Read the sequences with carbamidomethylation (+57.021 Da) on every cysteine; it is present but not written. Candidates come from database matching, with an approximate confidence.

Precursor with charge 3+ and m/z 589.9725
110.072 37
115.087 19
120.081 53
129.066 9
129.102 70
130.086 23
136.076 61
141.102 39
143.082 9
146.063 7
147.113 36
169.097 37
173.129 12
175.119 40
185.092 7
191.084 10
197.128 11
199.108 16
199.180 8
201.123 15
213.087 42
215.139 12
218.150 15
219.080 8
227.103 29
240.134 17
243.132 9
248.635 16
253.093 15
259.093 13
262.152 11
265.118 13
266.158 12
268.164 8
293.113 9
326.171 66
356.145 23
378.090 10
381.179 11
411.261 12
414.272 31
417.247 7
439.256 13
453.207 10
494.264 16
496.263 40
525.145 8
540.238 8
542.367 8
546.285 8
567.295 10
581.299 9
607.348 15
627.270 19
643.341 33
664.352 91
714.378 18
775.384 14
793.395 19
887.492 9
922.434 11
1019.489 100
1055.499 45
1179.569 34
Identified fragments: {"y9": 1019.489, "y6": 664.352, "int(PDL)": 326.171, "y1": 175.119, "y4": 496.263, "immonium H": 110.072, "int(PEE)": 356.145, "y7": 793.395, "a2": 115.087, "b3": 240.134, "y4^2": 248.635, "int(PAPDL)": 494.264, "int(PAPDLL)": 607.348, "y7-H2O": 775.384, "int(PDLL)": 439.256, "int(PAPD)": 381.179, "y2": 262.152, "y8": 922.434, "y5": 567.295, "y8-NH3^2": 453.207, "b2": 143.082}
Top hit: AAPAPDLLPEEPAPHSR (99%)
Modifications: none
Elemental formula: C78H122N22O25
Theoretical neutral mass: 1766.8951 Da
Error: +0.3 ppm
Explained intensity: 41%
Cleavages seen: 10 of 16
Neutral mass: 1766.896 Da
Specificity: one end was not made by the enzyme

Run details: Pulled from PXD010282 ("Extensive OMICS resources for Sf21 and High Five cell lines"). Species in the dataset: Spodoptera frugiperda and Trichoplusia ni. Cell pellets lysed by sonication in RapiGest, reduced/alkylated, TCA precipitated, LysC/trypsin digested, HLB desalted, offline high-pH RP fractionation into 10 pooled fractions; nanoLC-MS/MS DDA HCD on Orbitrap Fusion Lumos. The sample: strain: Sf21; material: cells; extract: tryptic peptides, high pH reversed-phase prefractionated; method: MaxQuant Andromeda peak list, HCD FTMS. Enzymatic digestion was performed using trypsin. Processing: isotope clusters collapsed and converted to charge 1; other peaks left as measured.